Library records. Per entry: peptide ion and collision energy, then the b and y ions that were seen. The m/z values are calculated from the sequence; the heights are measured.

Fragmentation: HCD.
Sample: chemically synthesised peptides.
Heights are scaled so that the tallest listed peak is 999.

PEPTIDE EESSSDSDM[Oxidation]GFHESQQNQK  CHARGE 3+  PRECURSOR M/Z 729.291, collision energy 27
147.113|12 "y1", 259.092|180 "b2", 275.171|19 "y2", 346.124|26 "b3", 389.214|30 "y3",
433.157|5 "b4", 499.736|29 "y8²⁺", 517.273|22 "y4", 573.270|16 "y9²⁺", 601.781|77 "y10²⁺",
645.331|18 "y5", 675.299|186 "y11²⁺", 732.363|52 "y6", 732.812|187 "y12²⁺", 776.328|539 "y13²⁺",
833.842|742 "y14²⁺", 861.406|46 "y7", 877.358|999 "y15²⁺", 920.874|454 "y16²⁺", 964.390|886 "y17²⁺",
998.465|57 "y8", 1028.911|23 "y18²⁺", 1145.533|5 "y9", 1202.555|16 "y10", 1349.590|5 "y11"

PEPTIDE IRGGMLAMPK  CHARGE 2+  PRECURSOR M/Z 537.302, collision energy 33
147.113|153 "y1", 244.166|999 "y2", 258.142|3 "b5²⁺", 270.192|18 "b2", 314.684|10 "b6²⁺",
327.214|2 "b3", 350.202|19 "b7²⁺", 375.206|74 "y3", 384.235|2 "b4", 415.722|4 "b8²⁺",
446.243|12 "y4", 480.760|6 "y9²⁺", 515.276|20 "b5", 559.327|4 "y5", 628.360|67 "b6",
699.397|353 "b7", 747.389|1 "y7", 804.411|29 "y8", 830.438|722 "b8", 960.512|1 "y9"

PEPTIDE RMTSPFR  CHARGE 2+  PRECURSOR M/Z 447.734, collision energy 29
175.119|999 "y1", 287.144|34 "b5²⁺", 322.187|73 "y2", 389.197|87 "b3", 419.240|76 "y3",
476.229|598 "b4", 506.272|118 "y4", 573.281|44 "b5", 607.320|336 "y5", 720.350|695 "b6",
738.360|591 "y6"

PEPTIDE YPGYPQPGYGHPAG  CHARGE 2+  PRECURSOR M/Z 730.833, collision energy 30
147.076|13 "y2", 244.129|822 "y3", 261.123|168 "b2", 318.145|756 "b3", 381.188|40 "y4",
438.210|60 "y5", 481.208|360 "b4", 490.733|140 "y10²⁺", 572.265|51 "y11²⁺", 578.261|27 "b5",
601.273|21 "y6", 609.272|131 "b11²⁺", 649.302|297 "y13²⁺", 657.799|29 "b12²⁺", 658.294|63 "y7",
693.317|58 "b13²⁺", 706.320|119 "b6", 755.347|813 "y8", 883.406|25 "y9", 980.458|999 "y10",
1023.457|28 "b9", 1080.479|58 "b10", 1143.522|31 "y11", 1200.543|145 "y12", 1217.537|259 "b11"

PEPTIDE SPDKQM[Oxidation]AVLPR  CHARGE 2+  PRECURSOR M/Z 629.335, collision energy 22
175.119|85 "y1", 185.092|63 "b2", 272.172|680 "y2", 300.119|145 "b3", 385.256|700 "y3",
428.214|461 "b4", 479.779|702 "y8²⁺", 484.324|78 "y4", 537.292|999 "y9²⁺", 555.361|184 "y5",
556.273|188 "b5", 585.819|392 "y10²⁺", 702.397|232 "y6", 703.308|90 "b6", 774.345|59 "b7",
830.455|606 "y7", 873.413|462 "b8", 958.550|90 "y8", 986.498|480 "b9", 1073.577|134 "y9",
1083.550|41 "b10"

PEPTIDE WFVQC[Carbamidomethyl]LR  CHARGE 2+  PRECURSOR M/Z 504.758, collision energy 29
175.119|58 "y1", 288.203|32 "y2", 288.650|6 "y4²⁺", 334.155|169 "b2", 338.184|13 "y5²⁺",
433.223|27 "b3", 448.234|114 "y3", 576.292|424 "y4", 675.361|999 "y5", 822.429|646 "y6"

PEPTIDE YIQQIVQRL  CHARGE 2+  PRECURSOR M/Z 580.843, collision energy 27
132.102|11 "y1", 277.155|267 "b2", 288.203|157 "y2", 405.213|179 "b3", 416.262|256 "y3",
442.769|203 "y7²⁺", 499.311|21 "y8²⁺", 515.330|634 "y4", 533.272|134 "b4", 628.414|437 "y5",
646.356|111 "b5", 745.424|37 "b6", 756.473|683 "y6", 884.531|999 "y7", 997.615|51 "y8"

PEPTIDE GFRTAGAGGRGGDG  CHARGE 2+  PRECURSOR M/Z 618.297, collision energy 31
191.066|22 "y2", 361.198|77 "b3", 466.246|95 "b10²⁺", 516.253|25 "y12²⁺", 575.253|58 "y7",
580.781|999 "b13²⁺", 589.787|86 "y13²⁺", 590.305|62 "b6", 646.290|24 "y8", 703.312|99 "y9",
774.349|86 "y10", 775.385|23 "b9", 875.397|163 "y11"

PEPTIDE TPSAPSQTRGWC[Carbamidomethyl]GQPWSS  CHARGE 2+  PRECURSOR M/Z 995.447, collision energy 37
199.108|868 "b2", 286.140|571 "b3", 357.177|497 "b4", 379.161|118 "y3", 476.214|999 "y4",
757.844|117 "b14²⁺", 1321.574|131 "y11", 1386.622|148 "b13", 1514.681|151 "b14", 1633.718|341 "y14"

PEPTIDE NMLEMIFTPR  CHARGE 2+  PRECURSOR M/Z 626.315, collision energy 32
175.119|44 "y1", 246.091|504 "b2", 272.172|162 "y2", 359.175|370 "b3", 373.219|162 "y3",
382.710|9 "y6²⁺", 488.217|117 "b4", 520.288|421 "y4", 619.258|41 "b5", 633.372|362 "y5",
732.342|12 "b6", 764.412|645 "y6", 893.455|999 "y7", 1006.539|916 "y8", 1137.579|13 "y9"